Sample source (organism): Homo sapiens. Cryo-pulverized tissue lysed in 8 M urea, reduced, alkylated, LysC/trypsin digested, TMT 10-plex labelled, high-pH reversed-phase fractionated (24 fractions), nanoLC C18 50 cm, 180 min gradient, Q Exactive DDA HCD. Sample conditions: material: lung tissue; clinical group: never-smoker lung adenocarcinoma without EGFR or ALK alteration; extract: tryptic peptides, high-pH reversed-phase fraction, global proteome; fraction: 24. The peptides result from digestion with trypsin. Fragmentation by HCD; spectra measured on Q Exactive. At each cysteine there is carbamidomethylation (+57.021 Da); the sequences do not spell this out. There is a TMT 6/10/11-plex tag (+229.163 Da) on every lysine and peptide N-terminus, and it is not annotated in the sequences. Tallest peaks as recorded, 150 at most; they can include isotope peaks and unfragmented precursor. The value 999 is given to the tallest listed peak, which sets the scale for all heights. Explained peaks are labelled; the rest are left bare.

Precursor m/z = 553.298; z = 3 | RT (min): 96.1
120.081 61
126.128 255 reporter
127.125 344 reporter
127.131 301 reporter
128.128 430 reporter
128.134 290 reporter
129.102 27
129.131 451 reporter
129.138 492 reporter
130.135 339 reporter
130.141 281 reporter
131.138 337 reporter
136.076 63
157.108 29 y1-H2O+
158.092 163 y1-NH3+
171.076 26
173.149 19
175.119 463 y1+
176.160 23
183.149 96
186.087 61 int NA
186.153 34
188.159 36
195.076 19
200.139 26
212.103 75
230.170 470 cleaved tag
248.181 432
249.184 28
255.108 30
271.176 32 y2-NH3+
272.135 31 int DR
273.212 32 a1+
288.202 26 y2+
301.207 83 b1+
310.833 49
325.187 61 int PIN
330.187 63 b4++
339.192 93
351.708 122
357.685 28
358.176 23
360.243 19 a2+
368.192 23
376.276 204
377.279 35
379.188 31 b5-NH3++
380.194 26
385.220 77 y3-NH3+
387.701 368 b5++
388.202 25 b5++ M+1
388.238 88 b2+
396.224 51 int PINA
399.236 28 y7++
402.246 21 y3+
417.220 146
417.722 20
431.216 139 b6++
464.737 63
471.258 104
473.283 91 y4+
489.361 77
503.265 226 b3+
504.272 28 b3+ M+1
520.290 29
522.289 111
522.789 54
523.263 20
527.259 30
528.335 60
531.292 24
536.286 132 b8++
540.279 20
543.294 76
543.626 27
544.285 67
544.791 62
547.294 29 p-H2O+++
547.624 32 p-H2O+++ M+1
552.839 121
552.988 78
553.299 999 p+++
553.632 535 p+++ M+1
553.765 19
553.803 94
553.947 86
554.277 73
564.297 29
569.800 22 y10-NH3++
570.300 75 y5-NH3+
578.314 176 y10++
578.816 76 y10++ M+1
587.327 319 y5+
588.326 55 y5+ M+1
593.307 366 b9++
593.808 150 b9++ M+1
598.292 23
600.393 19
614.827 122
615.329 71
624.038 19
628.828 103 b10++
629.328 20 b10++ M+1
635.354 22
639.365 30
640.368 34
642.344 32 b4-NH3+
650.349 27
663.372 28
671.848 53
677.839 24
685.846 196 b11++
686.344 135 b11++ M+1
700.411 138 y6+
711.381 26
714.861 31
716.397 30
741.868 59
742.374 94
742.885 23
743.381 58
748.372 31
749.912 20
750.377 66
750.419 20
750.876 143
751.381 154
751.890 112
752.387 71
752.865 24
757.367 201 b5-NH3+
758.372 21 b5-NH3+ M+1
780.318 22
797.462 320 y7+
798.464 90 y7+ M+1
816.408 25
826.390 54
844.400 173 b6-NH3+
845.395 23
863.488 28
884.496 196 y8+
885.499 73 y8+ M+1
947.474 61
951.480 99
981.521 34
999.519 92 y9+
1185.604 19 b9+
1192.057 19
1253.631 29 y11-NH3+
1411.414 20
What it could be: {"ASDRDSPINANLR": "secure, 99%"}
Mods: only the fixed ones
Calculated mass: 1656.8746 Da
Matched intensity: 69%
Bonds covered: 12 of 12
Order taken from the database: none